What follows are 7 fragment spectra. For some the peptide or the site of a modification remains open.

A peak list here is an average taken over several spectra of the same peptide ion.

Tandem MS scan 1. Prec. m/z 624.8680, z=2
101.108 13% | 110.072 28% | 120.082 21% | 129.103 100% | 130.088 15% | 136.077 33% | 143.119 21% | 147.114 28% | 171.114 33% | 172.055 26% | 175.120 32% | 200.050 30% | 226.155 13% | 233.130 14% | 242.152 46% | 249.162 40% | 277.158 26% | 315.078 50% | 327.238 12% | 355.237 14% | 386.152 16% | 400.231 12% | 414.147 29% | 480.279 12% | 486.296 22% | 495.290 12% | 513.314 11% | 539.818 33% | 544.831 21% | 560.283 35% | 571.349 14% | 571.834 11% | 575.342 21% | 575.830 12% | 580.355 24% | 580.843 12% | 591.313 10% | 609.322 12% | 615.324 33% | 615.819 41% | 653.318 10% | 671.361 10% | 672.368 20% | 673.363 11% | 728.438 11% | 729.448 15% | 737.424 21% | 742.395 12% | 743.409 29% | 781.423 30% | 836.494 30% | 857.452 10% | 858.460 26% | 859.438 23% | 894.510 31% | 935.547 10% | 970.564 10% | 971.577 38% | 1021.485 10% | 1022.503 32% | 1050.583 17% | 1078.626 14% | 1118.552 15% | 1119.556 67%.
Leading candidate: VAALIKEVNKAA with a sodium ion in place of a proton (+21.982 Da); the site is not settled
Probability correct: 99%
Assigned peaks:
101.108 13% immonium K | 110.072 28% ? | 120.082 21% ? | 129.103 100% ? | 130.088 15% ? | 136.077 33% ? | 143.119 21% a2 | 147.114 28% ? | 171.114 33% b2 | 172.055 26% ? | 175.120 32% ? | 200.050 30% ? | 226.155 13% ? | 233.130 14% ? | 242.152 46% b3 | 249.162 40% ? | 277.158 26% ? | 315.078 50% ? | 327.238 12% a4 | 355.237 14% b4 | 386.152 16% ? | 400.231 12% ? | 414.147 29% ? | 480.279 12% ? | 486.296 22% ? | 495.290 12% y9-H2O^2 | 513.314 11% ? | 539.818 33% y10^2 | 544.831 21% ? | 560.283 35% ? | 571.349 14% ? | 571.834 11% ? | 575.342 21% y11^2 | 575.830 12% ? | 580.355 24% ? | 580.843 12% ? | 591.313 10% ? | 609.322 12% ? | 615.324 33% ? | 615.819 41% ? | 653.318 10% ? | 671.361 10% ? | 672.368 20% ? | 673.363 11% ? | 728.438 11% ? | 729.448 15% ? | 737.424 21% ? | 742.395 12% ? | 743.409 29% ? | 781.423 30% y7 | 836.494 30% ? | 857.452 10% ? | 858.460 26% ? | 859.438 23% ? | 894.510 31% y8 | 935.547 10% ? | 970.564 10% ? | 971.577 38% ? | 1021.485 10% ? | 1022.503 32% ? | 1050.583 17% ? | 1078.626 14% y10 | 1118.552 15% ? | 1119.556 67% ?.

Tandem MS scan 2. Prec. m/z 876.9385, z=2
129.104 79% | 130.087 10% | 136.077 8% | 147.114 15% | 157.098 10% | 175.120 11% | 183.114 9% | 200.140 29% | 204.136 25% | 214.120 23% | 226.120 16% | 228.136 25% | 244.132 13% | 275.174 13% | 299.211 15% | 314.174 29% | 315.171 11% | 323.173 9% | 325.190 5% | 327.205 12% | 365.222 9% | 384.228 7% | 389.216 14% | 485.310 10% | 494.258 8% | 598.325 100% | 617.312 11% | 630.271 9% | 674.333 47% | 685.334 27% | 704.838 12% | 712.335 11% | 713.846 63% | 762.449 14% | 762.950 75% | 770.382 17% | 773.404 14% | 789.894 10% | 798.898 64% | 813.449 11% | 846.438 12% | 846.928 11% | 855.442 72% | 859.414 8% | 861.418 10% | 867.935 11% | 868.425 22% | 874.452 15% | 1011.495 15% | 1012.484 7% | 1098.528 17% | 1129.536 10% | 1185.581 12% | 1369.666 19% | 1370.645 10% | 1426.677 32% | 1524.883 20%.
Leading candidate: (carb)-IGIGPSSSHTVGPMNAGK
Probability correct: 99%
PTMs: carbamylation on the N-terminus
Bonds covered: 13 of 17
Assigned peaks:
129.104 79% a1 | 130.087 10% y1-NH3 | 136.077 8% ? | 147.114 15% y1 | 157.098 10% b1 | 175.120 11% ? | 183.114 9% ? | 200.140 29% ? | 204.136 25% y2 | 214.120 23% b2 | 226.120 16% ? | 228.136 25% int(GIG) | 244.132 13% ? | 275.174 13% y3 | 299.211 15% a3 | 314.174 29% ? | 315.171 11% ? | 323.173 9% ? | 325.190 5% int(GIGP) | 327.205 12% b3 | 365.222 9% ? | 384.228 7% b4 | 389.216 14% y4 | 485.310 10% ? | 494.258 8% ? | 598.325 100% ? | 617.312 11% y6 | 630.271 9% ? | 674.333 47% y7 | 685.334 27% y14^2 | 704.838 12% y15-H2O^2 | 712.335 11% ? | 713.846 63% y15^2 | 762.449 14% ? | 762.950 75% ? | 770.382 17% y16^2 | 773.404 14% y8 | 789.894 10% y17-H2O^2 | 798.898 64% y17^2 | 813.449 11% ? | 846.438 12% ? | 846.928 11% ? | 855.442 72% ? | 859.414 8% ? | 861.418 10% b9-H2O | 867.935 11% prec-H2O^2 | 868.425 22% prec-NH3^2 | 874.452 15% y9 | 1011.495 15% ? | 1012.484 7% ? | 1098.528 17% ? | 1129.536 10% ? | 1185.581 12% y12 | 1369.666 19% y14 | 1370.645 10% ? | 1426.677 32% y15 | 1524.883 20% ?.

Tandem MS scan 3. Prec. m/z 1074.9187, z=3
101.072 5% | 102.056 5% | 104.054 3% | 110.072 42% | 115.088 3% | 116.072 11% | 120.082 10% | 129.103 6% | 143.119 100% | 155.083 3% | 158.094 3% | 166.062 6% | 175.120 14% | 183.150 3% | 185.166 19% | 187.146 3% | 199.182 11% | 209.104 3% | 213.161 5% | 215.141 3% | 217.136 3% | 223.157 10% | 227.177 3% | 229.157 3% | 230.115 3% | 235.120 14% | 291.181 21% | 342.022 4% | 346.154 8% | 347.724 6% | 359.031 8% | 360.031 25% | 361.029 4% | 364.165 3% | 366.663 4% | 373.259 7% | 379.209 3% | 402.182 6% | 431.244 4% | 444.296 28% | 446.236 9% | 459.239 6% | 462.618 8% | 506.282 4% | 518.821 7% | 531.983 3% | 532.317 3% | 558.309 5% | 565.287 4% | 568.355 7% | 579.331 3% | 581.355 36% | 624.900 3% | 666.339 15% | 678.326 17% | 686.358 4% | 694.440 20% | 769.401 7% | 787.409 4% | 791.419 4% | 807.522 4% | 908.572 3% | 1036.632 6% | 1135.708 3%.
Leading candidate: M(ox)PELPEVETSRRGIEPHLVGATILHAVVR
Probability correct: 85%
PTMs: oxidation on M1
Bonds covered: 10 of 28
Assigned peaks:
101.072 5% ? | 102.056 5% immonium E | 104.054 3% immonium M | 110.072 42% immonium H | 115.088 3% ? | 116.072 11% ? | 120.082 10% ? | 129.103 6% ? | 143.119 100% ? | 155.083 3% ? | 158.094 3% y1-NH3 | 166.062 6% ? | 175.120 14% y1 | 183.150 3% ? | 185.166 19% ? | 187.146 3% ? | 199.182 11% ? | 209.104 3% ? | 213.161 5% ? | 215.141 3% ? | 217.136 3% ? | 223.157 10% ? | 227.177 3% ? | 229.157 3% ? | 230.115 3% int(GAT) | 235.120 14% ? | 291.181 21% y5^2 | 342.022 4% ? | 346.154 8% int(EPH-H2O) | 347.724 6% y6^2 | 359.031 8% ? | 360.031 25% ? | 361.029 4% ? | 364.165 3% int(EPH) | 366.663 4% ? | 373.259 7% y3 | 379.209 3% ? | 402.182 6% ? | 431.244 4% ? | 444.296 28% y4 | 446.236 9% ? | 459.239 6% ? | 462.618 8% ? | 506.282 4% ? | 518.821 7% y10^2 | 531.983 3% ? | 532.317 3% ? | 558.309 5% ? | 565.287 4% ? | 568.355 7% y11^2 | 579.331 3% ? | 581.355 36% y5 | 624.900 3% y12^2 | 666.339 15% ? | 678.326 17% ? | 686.358 4% ? | 694.440 20% y6 | 769.401 7% ? | 787.409 4% ? | 791.419 4% ? | 807.522 4% y7 | 908.572 3% y8 | 1036.632 6% y10 | 1135.708 3% y11.

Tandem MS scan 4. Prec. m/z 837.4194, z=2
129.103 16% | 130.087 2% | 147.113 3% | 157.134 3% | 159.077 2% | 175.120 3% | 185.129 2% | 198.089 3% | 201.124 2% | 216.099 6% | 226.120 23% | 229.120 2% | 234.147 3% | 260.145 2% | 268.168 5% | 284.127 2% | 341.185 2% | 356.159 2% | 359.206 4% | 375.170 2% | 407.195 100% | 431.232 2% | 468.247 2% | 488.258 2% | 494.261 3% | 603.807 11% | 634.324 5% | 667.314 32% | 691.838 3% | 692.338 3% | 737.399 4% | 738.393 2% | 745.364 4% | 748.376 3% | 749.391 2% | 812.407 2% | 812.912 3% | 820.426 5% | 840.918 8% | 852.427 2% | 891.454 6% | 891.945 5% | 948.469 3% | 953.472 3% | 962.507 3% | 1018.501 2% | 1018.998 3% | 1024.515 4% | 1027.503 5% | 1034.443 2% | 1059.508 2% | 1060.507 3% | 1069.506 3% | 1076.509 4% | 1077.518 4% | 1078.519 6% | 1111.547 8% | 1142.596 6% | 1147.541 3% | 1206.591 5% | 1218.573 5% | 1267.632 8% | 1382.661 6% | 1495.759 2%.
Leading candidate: ALGPEPM(ox)AAAYVQPSR
Probability correct: 90%
PTMs: oxidation on M7
Bonds covered: 8 of 15
Assigned peaks:
129.103 16% ? | 130.087 2% ? | 147.113 3% ? | 157.134 3% a2 | 159.077 2% ? | 175.120 3% y1 | 185.129 2% b2 | 198.089 3% ? | 201.124 2% ? | 216.099 6% ? | 226.120 23% ? | 229.120 2% ? | 234.147 3% ? | 260.145 2% ? | 268.168 5% ? | 284.127 2% ? | 341.185 2% y3-H2O | 356.159 2% ? | 359.206 4% y3 | 375.170 2% ? | 407.195 100% ? | 431.232 2% ? | 468.247 2% b5 | 488.258 2% ? | 494.261 3% ? | 603.807 11% y11^2 | 634.324 5% ? | 667.314 32% ? | 691.838 3% ? | 692.338 3% ? | 737.399 4% ? | 738.393 2% ? | 745.364 4% y14^2 | 748.376 3% ? | 749.391 2% y6 | 812.407 2% ? | 812.912 3% ? | 820.426 5% y7 | 840.918 8% ? | 852.427 2% ? | 891.454 6% y8 | 891.945 5% ? | 948.469 3% ? | 953.472 3% ? | 962.507 3% y9 | 1018.501 2% ? | 1018.998 3% ? | 1024.515 4% b11-CH4SO | 1027.503 5% ? | 1034.443 2% ? | 1059.508 2% ? | 1060.507 3% ? | 1069.506 3% ? | 1076.509 4% ? | 1077.518 4% ? | 1078.519 6% ? | 1111.547 8% ? | 1142.596 6% y11-CH4SO | 1147.541 3% ? | 1206.591 5% y11 | 1218.573 5% ? | 1267.632 8% ? | 1382.661 6% ? | 1495.759 2% ?.

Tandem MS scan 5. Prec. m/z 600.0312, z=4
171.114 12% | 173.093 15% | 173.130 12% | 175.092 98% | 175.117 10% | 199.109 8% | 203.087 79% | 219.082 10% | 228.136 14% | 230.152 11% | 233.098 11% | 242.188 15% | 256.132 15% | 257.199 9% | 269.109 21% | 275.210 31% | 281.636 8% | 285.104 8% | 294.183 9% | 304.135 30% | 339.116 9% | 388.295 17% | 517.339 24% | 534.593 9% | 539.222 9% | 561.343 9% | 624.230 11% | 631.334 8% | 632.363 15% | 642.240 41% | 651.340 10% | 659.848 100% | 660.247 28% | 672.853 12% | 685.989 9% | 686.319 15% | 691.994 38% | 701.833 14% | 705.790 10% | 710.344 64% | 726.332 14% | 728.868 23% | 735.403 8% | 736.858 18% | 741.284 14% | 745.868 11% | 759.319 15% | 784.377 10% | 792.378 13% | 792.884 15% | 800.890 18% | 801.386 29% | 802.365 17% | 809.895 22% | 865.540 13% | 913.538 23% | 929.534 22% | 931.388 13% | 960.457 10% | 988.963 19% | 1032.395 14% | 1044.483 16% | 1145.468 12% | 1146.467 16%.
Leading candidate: AM(ox)TPGCTVQACGLRDNMDELKK
Probability correct: 75%
Other contenders: AMTP(ox)GCTVQACGLRDNMDELKK, 15%
Assigned peaks, taking the likeliest candidate:
171.114 12% ? | 173.093 15% ? | 173.130 12% ? | 175.092 98% ? | 175.117 10% ? | 199.109 8% ? | 203.087 79% ? | 219.082 10% b2 | 228.136 14% ? | 230.152 11% ? | 233.098 11% ? | 242.188 15% ? | 256.132 15% b3-CH4SO | 257.199 9% y2-H2O | 269.109 21% ? | 275.210 31% y2 | 281.636 8% ? | 285.104 8% ? | 294.183 9% ? | 304.135 30% int(CTV) | 339.116 9% ? | 388.295 17% y3 | 517.339 24% y4 | 534.593 9% ? | 539.222 9% ? | 561.343 9% ? | 624.230 11% ? | 631.334 8% y10^2 | 632.363 15% y5 | 642.240 41% ? | 651.340 10% y11-NH3^2 | 659.848 100% y11^2 | 660.247 28% b7-H2O | 672.853 12% ? | 685.989 9% ? | 686.319 15% ? | 691.994 38% ? | 701.833 14% ? | 705.790 10% ? | 710.344 64% ? | 726.332 14% ? | 728.868 23% ? | 735.403 8% ? | 736.858 18% ? | 741.284 14% ? | 745.868 11% ? | 759.319 15% b8-H2O | 784.377 10% ? | 792.378 13% ? | 792.884 15% ? | 800.890 18% ? | 801.386 29% ? | 802.365 17% ? | 809.895 22% ? | 865.540 13% ? | 913.538 23% ? | 929.534 22% ? | 931.388 13% ? | 960.457 10% ? | 988.963 19% ? | 1032.395 14% ? | 1044.483 16% ? | 1145.468 12% ? | 1146.467 16% ?.

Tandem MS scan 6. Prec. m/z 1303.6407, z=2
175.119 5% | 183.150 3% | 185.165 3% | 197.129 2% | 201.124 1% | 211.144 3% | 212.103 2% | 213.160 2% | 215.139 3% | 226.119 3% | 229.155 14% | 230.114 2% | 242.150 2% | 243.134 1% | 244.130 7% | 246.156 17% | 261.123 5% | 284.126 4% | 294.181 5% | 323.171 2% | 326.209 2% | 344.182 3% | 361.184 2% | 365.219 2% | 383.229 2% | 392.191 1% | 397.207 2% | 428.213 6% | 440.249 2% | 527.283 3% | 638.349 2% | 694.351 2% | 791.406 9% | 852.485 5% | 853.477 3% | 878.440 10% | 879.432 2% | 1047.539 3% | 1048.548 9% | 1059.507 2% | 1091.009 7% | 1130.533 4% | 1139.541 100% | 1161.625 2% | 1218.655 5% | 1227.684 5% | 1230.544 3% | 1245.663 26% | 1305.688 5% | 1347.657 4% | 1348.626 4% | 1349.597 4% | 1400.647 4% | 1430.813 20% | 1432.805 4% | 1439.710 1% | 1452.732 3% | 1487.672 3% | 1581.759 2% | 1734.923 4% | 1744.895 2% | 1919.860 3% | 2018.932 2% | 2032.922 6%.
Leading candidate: LVPPGAC(cam)GELC(cam)FSGLGISPGYLDAR
Probability correct: 99%
PTMs: carbamidomethylation on C7 and carbamidomethylation on C11
Bonds covered: 12 of 24
Assigned peaks:
175.119 5% y1 | 183.150 3% ? | 185.165 3% a2 | 197.129 2% ? | 201.124 1% ? | 211.144 3% ? | 212.103 2% ? | 213.160 2% b2 | 215.139 3% ? | 226.119 3% ? | 229.155 14% ? | 230.114 2% ? | 242.150 2% ? | 243.134 1% ? | 244.130 7% ? | 246.156 17% y2 | 261.123 5% ? | 284.126 4% ? | 294.181 5% ? | 323.171 2% ? | 326.209 2% ? | 344.182 3% ? | 361.184 2% y3 | 365.219 2% ? | 383.229 2% ? | 392.191 1% ? | 397.207 2% ? | 428.213 6% ? | 440.249 2% ? | 527.283 3% ? | 638.349 2% ? | 694.351 2% y6 | 791.406 9% y7 | 852.485 5% ? | 853.477 3% ? | 878.440 10% y8 | 879.432 2% y8 iso1 | 1047.539 3% ? | 1048.548 9% y10 | 1059.507 2% ? | 1091.009 7% ? | 1130.533 4% ? | 1139.541 100% ? | 1161.625 2% y11 | 1218.655 5% y12 | 1227.684 5% ? | 1230.544 3% ? | 1245.663 26% ? | 1305.688 5% y13 | 1347.657 4% ? | 1348.626 4% ? | 1349.597 4% ? | 1400.647 4% ? | 1430.813 20% ? | 1432.805 4% ? | 1439.710 1% ? | 1452.732 3% y14 | 1487.672 3% ? | 1581.759 2% ? | 1734.923 4% ? | 1744.895 2% ? | 1919.860 3% ? | 2018.932 2% ? | 2032.922 6% ?.

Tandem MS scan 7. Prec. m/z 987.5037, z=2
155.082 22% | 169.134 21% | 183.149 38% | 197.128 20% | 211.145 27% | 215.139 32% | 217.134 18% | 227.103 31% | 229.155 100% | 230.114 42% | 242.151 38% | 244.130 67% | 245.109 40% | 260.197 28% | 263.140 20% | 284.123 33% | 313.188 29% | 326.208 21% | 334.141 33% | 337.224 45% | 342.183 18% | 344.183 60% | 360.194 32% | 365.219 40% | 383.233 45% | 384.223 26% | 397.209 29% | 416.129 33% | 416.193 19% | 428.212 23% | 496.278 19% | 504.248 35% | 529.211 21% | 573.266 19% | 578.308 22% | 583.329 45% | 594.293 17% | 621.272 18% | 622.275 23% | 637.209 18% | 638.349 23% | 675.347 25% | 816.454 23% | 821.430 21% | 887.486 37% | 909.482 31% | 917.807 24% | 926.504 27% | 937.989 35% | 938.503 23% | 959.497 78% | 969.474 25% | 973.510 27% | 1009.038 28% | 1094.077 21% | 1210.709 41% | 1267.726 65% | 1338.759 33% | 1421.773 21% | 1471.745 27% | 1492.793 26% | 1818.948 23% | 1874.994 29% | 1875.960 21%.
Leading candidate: FADVAC(no)AGPLLAAELDALGK
Probability correct: 90%
PTMs: nitrosylation on C6
Bonds covered: 8 of 19
Assigned peaks:
155.082 22% ? | 169.134 21% ? | 183.149 38% ? | 197.128 20% ? | 211.145 27% ? | 215.139 32% ? | 217.134 18% ? | 227.103 31% ? | 229.155 100% ? | 230.114 42% ? | 242.151 38% ? | 244.130 67% ? | 245.109 40% ? | 260.197 28% ? | 263.140 20% ? | 284.123 33% ? | 313.188 29% ? | 326.208 21% ? | 334.141 33% b3 | 337.224 45% ? | 342.183 18% ? | 344.183 60% ? | 360.194 32% ? | 365.219 40% ? | 383.233 45% ? | 384.223 26% ? | 397.209 29% ? | 416.129 33% ? | 416.193 19% ? | 428.212 23% ? | 496.278 19% ? | 504.248 35% b5 | 529.211 21% ? | 573.266 19% ? | 578.308 22% ? | 583.329 45% ? | 594.293 17% ? | 621.272 18% ? | 622.275 23% ? | 637.209 18% ? | 638.349 23% ? | 675.347 25% ? | 816.454 23% y8 | 821.430 21% ? | 887.486 37% y9 | 909.482 31% ? | 917.807 24% ? | 926.504 27% ? | 937.989 35% ? | 938.503 23% ? | 959.497 78% ? | 969.474 25% ? | 973.510 27% ? | 1009.038 28% ? | 1094.077 21% ? | 1210.709 41% y12 | 1267.726 65% y13 | 1338.759 33% y14 | 1421.773 21% ? | 1471.745 27% b15 | 1492.793 26% ? | 1818.948 23% ? | 1874.994 29% ? | 1875.960 21% ?.

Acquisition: Organism: Escherichia coli. Fragmentation | HCD.